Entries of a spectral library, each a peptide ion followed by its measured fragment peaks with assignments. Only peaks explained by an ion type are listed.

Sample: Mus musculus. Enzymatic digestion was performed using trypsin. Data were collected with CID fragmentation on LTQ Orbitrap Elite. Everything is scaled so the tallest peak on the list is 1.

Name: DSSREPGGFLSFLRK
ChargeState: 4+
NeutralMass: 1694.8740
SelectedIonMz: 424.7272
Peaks
175.072: 0.111 a(2)
185.057: 0.012 b(2)-H2O
203.067: 0.114 b(2)
272.088: 0.014 b(3)-H2O
279.120: 0.053 b(5)-H2O++
288.126: 0.081 b(5)++
327.647: 0.039 b(6)-H2O++
336.652: 0.016 b(6)++
356.157: 0.034 b(7)-H2O++
365.163: 0.017 b(7)++
373.184: 0.012 SRE internal
374.555: 0.288 y(10)+++
382.246: 0.019 y(6)++
395.970: 0.023 y(14)++++
396.220: 0.013 y(14)++++ 13C
428.188: 0.010 b(4)-H2O
455.781: 0.021 y(7)++
469.604: 0.060 y(12)+++
484.292: 0.094 y(8)++
498.614: 1.000 y(13)+++
512.802: 0.154 y(9)++
527.625: 0.052 y(14)+++
557.233: 0.073 b(5)-H2O
561.329: 0.300 y(10)++
575.244: 0.083 b(5)
Confidence in the match: near certain